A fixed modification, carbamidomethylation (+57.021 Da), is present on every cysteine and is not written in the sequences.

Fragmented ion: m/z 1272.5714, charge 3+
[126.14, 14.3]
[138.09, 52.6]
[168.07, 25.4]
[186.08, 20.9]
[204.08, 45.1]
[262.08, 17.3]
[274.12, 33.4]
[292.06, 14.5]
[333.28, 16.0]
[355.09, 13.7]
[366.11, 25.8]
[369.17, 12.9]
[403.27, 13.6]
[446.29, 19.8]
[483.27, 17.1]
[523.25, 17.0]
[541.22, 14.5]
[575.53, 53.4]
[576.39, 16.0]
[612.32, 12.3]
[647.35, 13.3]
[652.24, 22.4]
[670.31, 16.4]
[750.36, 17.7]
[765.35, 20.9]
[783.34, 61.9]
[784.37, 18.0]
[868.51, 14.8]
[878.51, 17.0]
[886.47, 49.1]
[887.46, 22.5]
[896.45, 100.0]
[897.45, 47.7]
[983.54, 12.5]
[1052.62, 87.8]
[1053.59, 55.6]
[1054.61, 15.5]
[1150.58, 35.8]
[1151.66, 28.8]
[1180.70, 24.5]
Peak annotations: -
Rank 1: unidentified
Precursor neutral mass: 3814.692 Da

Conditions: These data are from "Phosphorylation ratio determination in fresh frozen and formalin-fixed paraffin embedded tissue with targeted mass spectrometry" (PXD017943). The sample comes from Homo sapiens. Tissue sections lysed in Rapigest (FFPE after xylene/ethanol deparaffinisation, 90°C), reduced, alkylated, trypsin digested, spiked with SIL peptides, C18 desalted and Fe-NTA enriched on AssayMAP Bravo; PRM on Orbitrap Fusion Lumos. Recorded for this sample: material: fresh frozen brain tissue; clinical group: normal brain. For these measurements the instrument was Orbitrap Fusion Lumos. Low-resolution MS/MS; allow 0.5 m/z on fragment masses.